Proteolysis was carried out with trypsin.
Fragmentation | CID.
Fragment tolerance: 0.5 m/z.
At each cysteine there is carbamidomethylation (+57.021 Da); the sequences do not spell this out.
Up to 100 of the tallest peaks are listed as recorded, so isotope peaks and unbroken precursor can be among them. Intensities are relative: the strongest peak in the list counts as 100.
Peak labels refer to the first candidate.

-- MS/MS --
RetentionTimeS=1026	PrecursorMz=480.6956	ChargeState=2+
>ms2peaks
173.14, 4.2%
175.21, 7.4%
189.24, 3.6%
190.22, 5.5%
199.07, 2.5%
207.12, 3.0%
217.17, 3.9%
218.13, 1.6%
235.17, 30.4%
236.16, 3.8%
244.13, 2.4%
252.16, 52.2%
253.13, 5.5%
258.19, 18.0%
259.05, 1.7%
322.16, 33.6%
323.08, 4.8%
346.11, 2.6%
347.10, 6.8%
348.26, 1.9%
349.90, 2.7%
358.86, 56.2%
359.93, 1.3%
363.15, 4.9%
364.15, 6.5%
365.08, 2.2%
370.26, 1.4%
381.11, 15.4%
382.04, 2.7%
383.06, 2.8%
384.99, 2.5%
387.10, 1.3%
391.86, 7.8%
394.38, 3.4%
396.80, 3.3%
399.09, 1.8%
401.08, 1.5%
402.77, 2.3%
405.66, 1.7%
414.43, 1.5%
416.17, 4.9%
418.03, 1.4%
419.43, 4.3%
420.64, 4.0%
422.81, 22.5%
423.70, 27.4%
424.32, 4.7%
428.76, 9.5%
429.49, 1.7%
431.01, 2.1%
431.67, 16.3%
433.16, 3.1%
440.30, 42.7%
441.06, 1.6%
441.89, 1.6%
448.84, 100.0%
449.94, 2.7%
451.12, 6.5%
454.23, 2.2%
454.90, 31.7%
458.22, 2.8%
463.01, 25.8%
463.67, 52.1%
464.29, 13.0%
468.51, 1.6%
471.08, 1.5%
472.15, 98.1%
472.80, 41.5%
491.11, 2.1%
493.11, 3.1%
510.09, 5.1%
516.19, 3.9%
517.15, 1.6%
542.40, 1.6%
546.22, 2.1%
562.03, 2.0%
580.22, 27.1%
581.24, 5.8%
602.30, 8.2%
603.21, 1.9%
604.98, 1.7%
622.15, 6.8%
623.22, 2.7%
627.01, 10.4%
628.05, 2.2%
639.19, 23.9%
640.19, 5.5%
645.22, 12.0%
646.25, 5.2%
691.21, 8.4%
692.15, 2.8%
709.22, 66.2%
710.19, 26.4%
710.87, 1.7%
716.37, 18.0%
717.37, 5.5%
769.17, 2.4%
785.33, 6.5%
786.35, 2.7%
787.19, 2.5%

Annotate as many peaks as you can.
175.21 y1, 322.16 y2, 451.12 y3, 580.22 y4, 709.22 y5, 423.70 y6^2+, 252.16 b2, 381.11 b3, 510.09 b4, 639.19 b5, 433.16 y3-H2O, 691.21 y5-H2O, 363.15 b3-H2O, 364.15 b3-NH3, 493.11 b4-NH3, 622.15 b5-NH3, 769.17 b6-NH3, 472.15 prec-H2O^2+, 365.08 b3-NH3 13C, 382.04 b3 13C, 581.24 y4 13C, 623.22 b5-NH3 13C, 640.19 b5 13C, 710.19 y5 13C

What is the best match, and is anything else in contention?
NHEEEM[+15.9949]R
Certainty: secure

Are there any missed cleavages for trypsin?
Zero missed sites.

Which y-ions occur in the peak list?
y1, y2, y3, y4, y5 and y6.

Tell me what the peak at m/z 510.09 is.
At m/z 510.09 the ion is b4, which denotes the first 4 residues (NHEE), charge 1+.

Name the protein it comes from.
Keratin, type I cytoskeletal 10 (Krt10, P02535), residues 284 to 290.